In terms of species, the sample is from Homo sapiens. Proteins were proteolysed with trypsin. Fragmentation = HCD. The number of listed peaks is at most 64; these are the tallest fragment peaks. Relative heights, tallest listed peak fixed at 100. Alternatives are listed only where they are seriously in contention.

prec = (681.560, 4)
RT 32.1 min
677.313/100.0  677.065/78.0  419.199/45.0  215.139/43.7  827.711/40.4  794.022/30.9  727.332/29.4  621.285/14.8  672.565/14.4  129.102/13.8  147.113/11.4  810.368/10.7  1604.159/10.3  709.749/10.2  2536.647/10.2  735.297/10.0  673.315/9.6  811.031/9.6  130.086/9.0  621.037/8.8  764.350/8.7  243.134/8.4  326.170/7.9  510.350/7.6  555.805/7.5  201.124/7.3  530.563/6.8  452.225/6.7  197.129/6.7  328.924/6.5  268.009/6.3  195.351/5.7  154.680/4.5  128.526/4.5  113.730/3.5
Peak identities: 147.113 (y1 +K), 419.199 (y7^2), 727.332 (y18^3), 794.022 (y20^3 +AE), 827.711 (y21^3 +T), 621.037 (y21^4), 243.134 (b2 +EL), 129.102 (y1-H2O), 130.086 (y1-NH3), 326.170 (b3-H2O), 215.139 (a2), 677.065 (parent-H2O^4), 677.313 (parent-NH3^4), 621.285 (y21^4 iso1)
Ranked matches:
#1 ELTAEKRLEGQEEEEDNRDSSMK | high, 90%
Modifications: none | Calculated monoisotopic mass: 2722.2352 Da | Intensity explained: 73% | Bonds covered: 5 of 22 | From protein: Chromogranin-A (CHGA, P10645) | Precursor neutral mass: 2722.211 Da | Stretches of unproven order: E1-L2, A4-E5, K6-D16, N17-M22